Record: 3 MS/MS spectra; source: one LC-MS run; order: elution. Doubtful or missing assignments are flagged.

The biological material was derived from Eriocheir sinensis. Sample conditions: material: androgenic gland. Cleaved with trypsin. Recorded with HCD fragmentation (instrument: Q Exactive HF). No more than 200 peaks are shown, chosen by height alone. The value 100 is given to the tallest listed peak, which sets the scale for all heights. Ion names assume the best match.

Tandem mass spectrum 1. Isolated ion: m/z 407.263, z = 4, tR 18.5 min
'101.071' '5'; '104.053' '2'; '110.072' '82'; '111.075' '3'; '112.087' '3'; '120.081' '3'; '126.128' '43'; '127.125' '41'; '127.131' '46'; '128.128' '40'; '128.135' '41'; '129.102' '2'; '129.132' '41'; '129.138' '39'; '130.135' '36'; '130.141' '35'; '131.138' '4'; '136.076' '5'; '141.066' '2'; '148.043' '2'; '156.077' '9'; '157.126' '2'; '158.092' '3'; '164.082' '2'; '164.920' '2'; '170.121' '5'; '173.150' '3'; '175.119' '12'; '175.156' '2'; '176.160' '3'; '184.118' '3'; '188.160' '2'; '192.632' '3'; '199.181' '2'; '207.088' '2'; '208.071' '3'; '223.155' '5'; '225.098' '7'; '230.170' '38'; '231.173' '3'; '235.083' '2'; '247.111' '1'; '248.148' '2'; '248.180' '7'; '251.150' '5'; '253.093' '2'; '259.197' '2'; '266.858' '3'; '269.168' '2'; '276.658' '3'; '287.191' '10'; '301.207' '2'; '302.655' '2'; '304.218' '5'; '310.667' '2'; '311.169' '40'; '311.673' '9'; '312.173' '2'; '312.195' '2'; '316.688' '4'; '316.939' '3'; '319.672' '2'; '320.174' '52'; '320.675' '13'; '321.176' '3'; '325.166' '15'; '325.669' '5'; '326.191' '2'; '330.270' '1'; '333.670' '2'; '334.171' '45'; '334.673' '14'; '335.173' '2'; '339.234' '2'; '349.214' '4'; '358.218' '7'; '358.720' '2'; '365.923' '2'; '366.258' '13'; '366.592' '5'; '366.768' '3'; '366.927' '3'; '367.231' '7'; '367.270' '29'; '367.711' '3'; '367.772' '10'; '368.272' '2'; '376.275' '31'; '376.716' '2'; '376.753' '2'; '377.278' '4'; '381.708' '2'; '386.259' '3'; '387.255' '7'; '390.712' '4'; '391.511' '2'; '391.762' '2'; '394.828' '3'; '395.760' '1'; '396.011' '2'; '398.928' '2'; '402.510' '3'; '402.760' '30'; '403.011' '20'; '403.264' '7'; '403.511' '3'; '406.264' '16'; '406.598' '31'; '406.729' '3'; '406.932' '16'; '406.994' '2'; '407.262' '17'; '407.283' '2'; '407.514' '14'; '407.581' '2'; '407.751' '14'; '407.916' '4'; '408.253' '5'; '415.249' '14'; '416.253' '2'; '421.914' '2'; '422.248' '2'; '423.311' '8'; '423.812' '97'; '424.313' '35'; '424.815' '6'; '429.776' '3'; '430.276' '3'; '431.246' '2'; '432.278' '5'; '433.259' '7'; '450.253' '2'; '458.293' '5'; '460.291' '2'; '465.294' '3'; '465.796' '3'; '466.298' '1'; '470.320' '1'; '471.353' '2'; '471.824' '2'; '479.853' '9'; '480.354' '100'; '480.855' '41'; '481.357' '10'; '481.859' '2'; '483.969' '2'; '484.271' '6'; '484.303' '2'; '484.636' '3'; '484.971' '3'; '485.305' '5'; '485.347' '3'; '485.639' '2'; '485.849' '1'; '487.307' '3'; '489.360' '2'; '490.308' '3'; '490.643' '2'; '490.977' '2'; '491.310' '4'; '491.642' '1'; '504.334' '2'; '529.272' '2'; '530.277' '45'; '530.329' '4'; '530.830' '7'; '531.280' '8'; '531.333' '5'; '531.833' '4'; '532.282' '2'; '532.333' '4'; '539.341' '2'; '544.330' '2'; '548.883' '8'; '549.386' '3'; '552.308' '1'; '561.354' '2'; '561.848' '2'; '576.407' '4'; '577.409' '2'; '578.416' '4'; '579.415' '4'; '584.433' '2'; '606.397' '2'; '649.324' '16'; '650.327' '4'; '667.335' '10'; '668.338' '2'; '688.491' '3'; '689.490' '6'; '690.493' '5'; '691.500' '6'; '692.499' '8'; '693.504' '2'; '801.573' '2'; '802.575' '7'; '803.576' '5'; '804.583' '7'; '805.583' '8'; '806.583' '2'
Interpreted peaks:
376.28  y1 +K(tmt)
367.27  y2++ +K(tmt)
423.81  y3++ +I
480.35  y4++ +L
548.88  y5++ +H
366.26  y5+++
606.40  y6++ +N(deam)
287.19  b1 +(tmt)-G
415.25  b2 +Q
530.28  b3 +N(deam)
667.34  b4 +H
334.17  b4++
390.71  b5++ +L
649.32  b4-H2O
325.17  b4-H2O++
381.71  b5-H2O++
259.20  a1
387.26  a2
402.76  precursor-H2O++++
407.26  precursor++++
223.16  internal HL-CO
225.10  internal N(deam)H-CO
251.15  internal HL
253.09  internal N(deam)H
584.43  internal LIK(tmt)
101.07  imm. Q
110.07  imm. H
230.17  cleaved tag
126.13  reporter ion
127.13  reporter ion
127.13  reporter ion
128.13  reporter ion
128.14  reporter ion
129.13  reporter ion
129.14  reporter ion
130.14  reporter ion
130.14  reporter ion
131.14  reporter ion
111.08  imm. H isotope
231.17  cleaved tag isotope
325.67  b4-H2O++ isotope
334.67  b4++ isotope
335.17  b4++ 2nd isotope
366.59  y5+++ isotope
366.93  y5+++ 2nd isotope
367.77  y2++ isotope
368.27  y2++ 2nd isotope
377.28  y1 isotope
403.01  precursor-H2O++++ isotope
403.26  precursor-H2O++++ 2nd isotope
403.51  precursor-H2O++++ 3rd isotope
407.51  precursor++++ isotope
416.25  b2 isotope
424.31  y3++ isotope
424.82  y3++ 2nd isotope
480.86  y4++ isotope
481.36  y4++ 2nd isotope
481.86  y4++ 3rd isotope
531.28  b3 isotope
532.28  b3 2nd isotope
549.39  y5++ isotope
650.33  b4-H2O isotope
668.34  b4 isotope
Plausible peptides:
  (tmt)-GQN(deam)HLIK(tmt)K(tmt), 99%

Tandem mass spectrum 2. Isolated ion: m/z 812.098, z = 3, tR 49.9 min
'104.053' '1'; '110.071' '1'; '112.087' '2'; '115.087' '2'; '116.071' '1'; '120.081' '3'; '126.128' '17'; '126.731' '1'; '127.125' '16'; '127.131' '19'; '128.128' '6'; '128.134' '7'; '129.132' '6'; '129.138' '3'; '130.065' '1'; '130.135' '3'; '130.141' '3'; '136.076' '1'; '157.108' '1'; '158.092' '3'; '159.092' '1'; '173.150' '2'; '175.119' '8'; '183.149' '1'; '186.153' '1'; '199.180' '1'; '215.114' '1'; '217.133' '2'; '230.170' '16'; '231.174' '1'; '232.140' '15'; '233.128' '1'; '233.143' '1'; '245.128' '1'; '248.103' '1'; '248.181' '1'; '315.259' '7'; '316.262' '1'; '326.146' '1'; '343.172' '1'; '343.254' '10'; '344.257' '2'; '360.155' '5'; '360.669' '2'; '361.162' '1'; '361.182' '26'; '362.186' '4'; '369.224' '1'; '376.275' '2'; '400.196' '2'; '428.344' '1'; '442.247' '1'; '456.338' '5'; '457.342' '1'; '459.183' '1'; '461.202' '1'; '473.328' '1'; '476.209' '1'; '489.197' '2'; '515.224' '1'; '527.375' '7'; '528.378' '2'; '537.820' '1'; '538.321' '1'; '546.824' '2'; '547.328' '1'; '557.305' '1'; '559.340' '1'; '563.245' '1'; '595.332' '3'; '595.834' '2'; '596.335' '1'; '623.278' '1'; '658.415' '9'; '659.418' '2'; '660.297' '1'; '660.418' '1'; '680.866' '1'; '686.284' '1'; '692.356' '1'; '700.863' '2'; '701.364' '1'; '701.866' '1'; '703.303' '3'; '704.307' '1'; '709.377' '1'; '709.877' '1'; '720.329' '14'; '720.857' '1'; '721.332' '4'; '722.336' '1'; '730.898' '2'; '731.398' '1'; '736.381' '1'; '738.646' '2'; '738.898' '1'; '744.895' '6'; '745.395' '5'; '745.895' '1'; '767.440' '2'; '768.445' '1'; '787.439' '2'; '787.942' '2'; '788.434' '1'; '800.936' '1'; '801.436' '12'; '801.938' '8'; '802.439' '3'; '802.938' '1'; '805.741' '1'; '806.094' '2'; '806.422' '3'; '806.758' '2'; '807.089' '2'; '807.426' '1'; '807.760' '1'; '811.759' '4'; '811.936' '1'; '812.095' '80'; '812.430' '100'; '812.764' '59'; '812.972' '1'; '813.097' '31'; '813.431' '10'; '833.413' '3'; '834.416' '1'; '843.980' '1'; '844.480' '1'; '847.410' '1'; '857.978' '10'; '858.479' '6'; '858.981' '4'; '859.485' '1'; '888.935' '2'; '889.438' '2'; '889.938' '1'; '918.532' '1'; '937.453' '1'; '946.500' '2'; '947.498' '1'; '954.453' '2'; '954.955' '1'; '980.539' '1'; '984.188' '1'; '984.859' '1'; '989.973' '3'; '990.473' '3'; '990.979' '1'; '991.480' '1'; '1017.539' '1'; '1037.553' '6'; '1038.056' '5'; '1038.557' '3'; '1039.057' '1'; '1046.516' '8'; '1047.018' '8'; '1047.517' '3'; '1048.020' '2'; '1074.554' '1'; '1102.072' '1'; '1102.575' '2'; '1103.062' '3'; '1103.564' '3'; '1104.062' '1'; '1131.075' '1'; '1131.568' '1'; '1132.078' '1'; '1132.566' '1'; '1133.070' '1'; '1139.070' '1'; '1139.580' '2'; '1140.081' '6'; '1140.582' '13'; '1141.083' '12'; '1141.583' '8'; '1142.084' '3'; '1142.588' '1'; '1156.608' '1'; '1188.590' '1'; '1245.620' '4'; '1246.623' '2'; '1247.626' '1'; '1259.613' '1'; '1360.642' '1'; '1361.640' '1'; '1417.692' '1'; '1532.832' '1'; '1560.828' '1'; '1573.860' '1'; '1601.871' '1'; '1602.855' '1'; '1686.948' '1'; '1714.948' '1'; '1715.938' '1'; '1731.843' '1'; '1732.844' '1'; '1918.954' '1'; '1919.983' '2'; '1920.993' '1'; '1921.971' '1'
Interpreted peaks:
175.12  y1 +R
232.14  y2 +G
361.18  y3 +E
476.21  y4 +D
623.28  y5 +F
720.33  y6 +P
360.67  y6++
833.41  y7 +I
946.50  y8 +L
1017.54  y9 +A
1074.55  y10 +G
1188.59  y11 +N
1245.62  y12 +G
1360.64  y13 +D
888.94  y16++ +PYR
954.45  y17++ +M
989.97  y18++ +A
1046.52  y19++ +L
343.25  b1 +(tmt)-I
456.34  b2 +L
527.38  b3 +A
658.42  b4 +M
918.53  b6 +PY
537.82  b7++ +R
595.33  b8++ +D
680.87  b10++ +GN
709.38  b11++ +G
744.90  b12++ +A
1601.87  b13 +L
801.44  b13++
1714.95  b14 +I
857.98  b14++
1037.55  b17++ +PFD
1102.07  b18++ +E
157.11  y1-H2O
158.09  y1-NH3
215.11  y2-NH3
343.17  y3-H2O
459.18  y4-NH3
703.30  y6-NH3
700.86  b11-NH3++
736.38  b12-NH3++
315.26  a1
428.34  a2
1573.86  a13
1686.95  a14
806.09  precursor-H2O+++
806.42  precursor-NH3+++
812.10  precursor+++
217.13  internal PF-CO
245.13  internal PF
360.16  internal PFD
489.20  internal PFDE
104.05  imm. M
112.09  imm. R-NH3
120.08  imm. F
136.08  imm. Y
230.17  cleaved tag
126.13  reporter ion
127.13  reporter ion
127.13  reporter ion
128.13  reporter ion
128.13  reporter ion
129.13  reporter ion
129.14  reporter ion
130.14  reporter ion
130.14  reporter ion
231.17  cleaved tag isotope
233.14  y2 isotope
316.26  a1 isotope
344.26  b1 isotope
362.19  y3 isotope
457.34  b2 isotope
528.38  b3 isotope
538.32  b7++ isotope
595.83  b8++ isotope
596.34  b8++ 2nd isotope
659.42  b4 isotope
660.42  b4 2nd isotope
701.36  b11-NH3++ isotope
701.87  b11-NH3++ 2nd isotope
704.31  y6-NH3 isotope
709.88  b11++ isotope
721.33  y6 isotope
722.34  y6 2nd isotope
745.40  b12++ isotope
745.90  b12++ 2nd isotope
801.94  b13++ isotope
802.44  b13++ 2nd isotope
802.94  b13++ 3rd isotope
806.76  precursor-NH3+++ isotope
807.09  precursor-NH3+++ 2nd isotope
807.43  precursor-NH3+++ 3rd isotope
812.43  precursor+++ isotope
812.76  precursor+++ 2nd isotope
813.10  precursor+++ 3rd isotope
834.42  y7 isotope
858.48  b14++ isotope
858.98  b14++ 2nd isotope
859.49  b14++ 3rd isotope
889.44  y16++ isotope
889.94  y16++ 2nd isotope
947.50  y8 isotope
954.96  y17++ isotope
990.47  y18++ isotope
990.98  y18++ 2nd isotope
991.48  y18++ 3rd isotope
1038.06  b17++ isotope
1038.56  b17++ 2nd isotope
1039.06  b17++ 3rd isotope
1047.02  y19++ isotope
1047.52  y19++ 2nd isotope
1048.02  y19++ 3rd isotope
1102.58  b18++ isotope
1246.62  y12 isotope
1247.63  y12 2nd isotope
1361.64  y13 isotope
1715.94  b14 isotope
Plausible peptides:
  (tmt)-ILAMPYRDGNGALIPFDEGR, 75%

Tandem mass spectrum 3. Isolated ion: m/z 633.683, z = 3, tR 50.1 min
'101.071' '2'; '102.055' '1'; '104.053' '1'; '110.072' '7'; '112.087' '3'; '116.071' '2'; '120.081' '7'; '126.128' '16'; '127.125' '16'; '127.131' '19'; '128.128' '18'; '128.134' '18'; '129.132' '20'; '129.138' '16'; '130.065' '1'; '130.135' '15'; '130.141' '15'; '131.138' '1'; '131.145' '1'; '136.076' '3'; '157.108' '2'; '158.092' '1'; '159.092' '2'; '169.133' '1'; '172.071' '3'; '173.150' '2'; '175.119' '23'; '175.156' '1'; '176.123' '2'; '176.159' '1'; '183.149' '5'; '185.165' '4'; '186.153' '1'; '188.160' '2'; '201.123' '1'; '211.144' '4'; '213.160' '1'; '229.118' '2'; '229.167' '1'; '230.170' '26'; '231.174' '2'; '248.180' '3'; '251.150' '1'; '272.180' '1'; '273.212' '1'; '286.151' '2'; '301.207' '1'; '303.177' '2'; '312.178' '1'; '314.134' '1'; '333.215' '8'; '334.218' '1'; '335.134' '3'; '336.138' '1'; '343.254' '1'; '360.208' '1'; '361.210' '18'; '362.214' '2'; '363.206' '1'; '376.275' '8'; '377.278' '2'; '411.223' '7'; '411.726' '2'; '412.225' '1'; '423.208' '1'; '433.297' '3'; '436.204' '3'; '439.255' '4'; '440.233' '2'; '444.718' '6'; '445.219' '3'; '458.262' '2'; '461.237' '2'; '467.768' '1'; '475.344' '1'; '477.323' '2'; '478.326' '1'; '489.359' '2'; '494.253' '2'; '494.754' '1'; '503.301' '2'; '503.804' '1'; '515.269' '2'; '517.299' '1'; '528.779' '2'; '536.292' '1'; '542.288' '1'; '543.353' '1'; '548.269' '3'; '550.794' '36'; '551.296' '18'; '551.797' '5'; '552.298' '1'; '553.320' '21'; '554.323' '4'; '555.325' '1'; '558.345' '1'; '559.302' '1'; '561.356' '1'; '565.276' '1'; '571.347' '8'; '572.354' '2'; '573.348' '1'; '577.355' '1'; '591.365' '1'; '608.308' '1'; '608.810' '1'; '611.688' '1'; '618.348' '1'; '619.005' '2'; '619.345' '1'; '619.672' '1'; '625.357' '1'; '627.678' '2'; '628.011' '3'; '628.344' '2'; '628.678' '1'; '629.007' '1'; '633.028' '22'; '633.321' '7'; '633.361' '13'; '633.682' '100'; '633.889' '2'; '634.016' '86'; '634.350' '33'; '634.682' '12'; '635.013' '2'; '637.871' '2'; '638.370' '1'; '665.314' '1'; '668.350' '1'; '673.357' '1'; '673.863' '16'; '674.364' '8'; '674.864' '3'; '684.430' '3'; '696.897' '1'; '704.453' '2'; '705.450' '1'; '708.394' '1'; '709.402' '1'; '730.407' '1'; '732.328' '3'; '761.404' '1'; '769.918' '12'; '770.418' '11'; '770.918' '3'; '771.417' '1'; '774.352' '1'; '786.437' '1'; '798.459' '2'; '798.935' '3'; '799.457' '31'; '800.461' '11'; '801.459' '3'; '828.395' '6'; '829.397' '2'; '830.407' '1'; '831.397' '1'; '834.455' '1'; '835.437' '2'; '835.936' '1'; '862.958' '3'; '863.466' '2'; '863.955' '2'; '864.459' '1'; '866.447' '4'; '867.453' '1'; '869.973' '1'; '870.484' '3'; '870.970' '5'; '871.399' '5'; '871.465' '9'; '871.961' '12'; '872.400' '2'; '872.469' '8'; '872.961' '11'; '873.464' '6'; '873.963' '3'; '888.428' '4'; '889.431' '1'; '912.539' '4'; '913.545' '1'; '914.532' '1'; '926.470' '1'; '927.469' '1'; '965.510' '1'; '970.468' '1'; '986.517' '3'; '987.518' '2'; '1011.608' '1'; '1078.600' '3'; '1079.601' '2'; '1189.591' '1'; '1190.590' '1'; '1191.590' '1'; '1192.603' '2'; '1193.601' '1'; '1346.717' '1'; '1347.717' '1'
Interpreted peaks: none
Plausible peptides: unidentified